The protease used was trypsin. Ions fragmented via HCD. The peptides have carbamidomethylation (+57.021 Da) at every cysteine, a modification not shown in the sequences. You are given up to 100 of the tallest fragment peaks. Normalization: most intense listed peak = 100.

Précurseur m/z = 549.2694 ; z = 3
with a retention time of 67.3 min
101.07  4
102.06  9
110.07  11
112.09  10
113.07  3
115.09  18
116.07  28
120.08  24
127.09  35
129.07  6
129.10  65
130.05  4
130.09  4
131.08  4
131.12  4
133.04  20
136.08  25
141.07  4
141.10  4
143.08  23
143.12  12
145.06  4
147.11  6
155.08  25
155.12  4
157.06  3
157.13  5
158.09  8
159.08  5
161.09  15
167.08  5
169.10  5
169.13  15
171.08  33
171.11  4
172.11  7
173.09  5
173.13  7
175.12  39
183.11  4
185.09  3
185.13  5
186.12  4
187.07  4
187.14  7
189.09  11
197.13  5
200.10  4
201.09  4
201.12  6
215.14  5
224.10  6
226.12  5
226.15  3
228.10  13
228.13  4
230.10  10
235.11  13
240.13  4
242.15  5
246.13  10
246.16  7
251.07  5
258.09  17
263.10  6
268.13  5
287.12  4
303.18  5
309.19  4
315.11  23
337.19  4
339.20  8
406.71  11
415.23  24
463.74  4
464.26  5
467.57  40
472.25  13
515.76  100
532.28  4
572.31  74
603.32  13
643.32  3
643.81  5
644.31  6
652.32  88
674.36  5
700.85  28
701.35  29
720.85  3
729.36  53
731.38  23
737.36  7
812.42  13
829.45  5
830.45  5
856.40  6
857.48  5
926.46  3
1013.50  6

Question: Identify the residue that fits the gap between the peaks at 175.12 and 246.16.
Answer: That is a gap of 71.04, so it matches alanine (A) (residue mass 71.04).

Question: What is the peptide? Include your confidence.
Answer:
* STGPCISNPCGLRAR, probability 99%

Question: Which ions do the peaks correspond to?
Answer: 175.12 = y1, 246.16 = y2, 829.45 = y7, 415.23 = y7 2+, 472.25 = y8 2+, 515.76 = y9 2+, 572.31 = y10 2+, 652.32 = y11 2+, 700.85 = y12 2+, 467.57 = y12 3+, 729.36 = y13 2+, 189.09 = b2, 158.09 = y1-NH3, 812.42 = y7-NH3, 406.71 = y7-NH3 2+, 926.46 = y8-NH3, 463.74 = y8-NH3 2+, 1013.50 = y9-NH3, 643.32 = y11-H2O 2+, 643.81 = y11-NH3 2+, 720.85 = y13-NH3 2+, 171.08 = b2-H2O, 228.10 = b3-H2O, 161.09 = a2, 127.09 = internal-GP-CO, 131.08 = internal-TG-CO, 141.07 = internal-TG-H2O, 143.12 = internal-GL-CO, 155.08 = internal-GP, 159.08 = internal-TG, 171.11 = internal-GL, 173.13 = internal-IS-CO, 183.11 = internal-IS-H2O, 201.12 = internal-IS, 230.10 = internal-PC-CO, 258.09 = internal-PC, 315.11 = internal-GPC, 112.09 = immonium R-NH3, 133.04 = immonium C(cam), 644.31 = y11-NH3 2+ iso1, 701.35 = y12 2+ iso1, 830.45 = y7 iso1